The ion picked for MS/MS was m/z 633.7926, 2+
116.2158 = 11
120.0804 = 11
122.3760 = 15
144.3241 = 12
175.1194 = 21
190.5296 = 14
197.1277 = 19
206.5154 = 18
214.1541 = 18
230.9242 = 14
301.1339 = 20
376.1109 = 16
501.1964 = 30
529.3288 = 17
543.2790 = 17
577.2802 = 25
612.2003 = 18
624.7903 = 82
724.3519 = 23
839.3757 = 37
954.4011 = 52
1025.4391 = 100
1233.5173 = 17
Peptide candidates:
  QLADDFC[Carbamidomethyl]Q[Deamidated]IR, probability 95%
Molecular formula: C53H83N15O19S
Monoisotopic mass: 1265.5710 Da
Error: -0.3 ppm
Bonds covered: 6 of 9
Protein: Anthranilate synthase component 1 (trpE, A0A0D8FUL2)
Protein positions: 191-200
Taxon: Ferrimicrobium acidiphilum
Observed mass: 1265.571 Da
Fragment assignments:
116.2158 = 11 ?
120.0804 = 11 imm F
122.3760 = 15 ?
144.3241 = 12 ?
175.1194 = 21 y1
190.5296 = 14 ?
197.1277 = 19 ?
206.5154 = 18 ?
214.1541 = 18 a2
230.9242 = 14 ?
301.1339 = 20 ?
376.1109 = 16 ?
501.1964 = 30 ?
529.3288 = 17 ?
543.2790 = 17 ?
577.2802 = 25 y4
612.2003 = 18 ?
624.7903 = 82 prec-H2O^2+
724.3519 = 23 y5
839.3757 = 37 y6
954.4011 = 52 y7
1025.4391 = 100 y8
1233.5173 = 17 ?

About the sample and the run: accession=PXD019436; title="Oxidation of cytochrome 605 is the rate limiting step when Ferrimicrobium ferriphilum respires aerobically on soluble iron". Sample species: Ferrimicrobium acidiphilum DSM 19497. The study asks which respiratory proteins let the acidophilic actinobacterium Ferrimicrobium acidiphilum oxidise extracellular ferrous iron, combining in situ absorbance kinetics on intact cells with genomic and proteomic analysis. For the proteome, a single cell pellet was digested and fractionated offline into 12 fractions, each analysed by LC-MS/MS. For digestion, trypsin was used. The fragmentation method was HCD, and the measurements were made on Orbitrap Fusion.